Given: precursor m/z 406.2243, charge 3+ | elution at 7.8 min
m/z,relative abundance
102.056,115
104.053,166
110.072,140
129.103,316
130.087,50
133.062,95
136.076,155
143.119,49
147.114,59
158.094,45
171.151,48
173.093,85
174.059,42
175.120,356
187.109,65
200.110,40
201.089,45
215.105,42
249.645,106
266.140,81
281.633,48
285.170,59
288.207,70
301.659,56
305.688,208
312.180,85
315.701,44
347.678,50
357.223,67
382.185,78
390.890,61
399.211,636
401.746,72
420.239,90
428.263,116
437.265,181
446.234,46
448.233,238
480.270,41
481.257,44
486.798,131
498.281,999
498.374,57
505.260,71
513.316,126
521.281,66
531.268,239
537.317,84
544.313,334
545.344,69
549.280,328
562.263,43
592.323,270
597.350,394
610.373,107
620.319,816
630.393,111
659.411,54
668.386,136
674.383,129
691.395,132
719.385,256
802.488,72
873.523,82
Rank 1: RAGYTAVVSHR
Estimated probability: 99%
Calculated mass: 1215.6473 Da
Mass error: +3.1 ppm
Intensity explained: 63%
Bond coverage: 8 of 10
Organism: Acididesulfobacillus acetoxydans
Measured neutral mass: 1215.651 Da
Peaks accounted for: y1 175.120; y2 312.180; y3 399.211; y3 2+ 200.110; y4 498.281; y4 2+ 249.645; y5 597.350; y6 668.386; b3 285.170; b4 448.233; b5 549.280; b6 620.319; b7 719.385; y1-NH3 158.094; y3-NH3 382.185; y4-H2O 480.270; y4-NH3 481.257; b5-H2O 531.268; b5-H2O 2+ 266.140; b6-H2O 2+ 301.659; a4 420.239; a6 592.323; a7 691.395; internal TA 173.093; internal VS 187.109; imm H 110.072; imm Y 136.076
Likely co-fragmented peptide: MDVAKEKELR, charge 3, m/z 406.89; its peaks: y2 288.207; y4 545.344; y5 674.383; y6 802.488; y7 873.523

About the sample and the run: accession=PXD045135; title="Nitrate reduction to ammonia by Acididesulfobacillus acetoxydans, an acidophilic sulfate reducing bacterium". Sample species: Acididesulfobacillus acetoxydans. Sample details: strain: DSM 29876; material: cells; medium: anoxic basal medium with glycerol and yeast extract; time: mid-exponential phase; treatment: sulfate as electron acceptor (20 mM sulfate). The proteins underwent trypsin digestion. Instrument: Orbitrap Exploris 480 (fragmentation by HCD).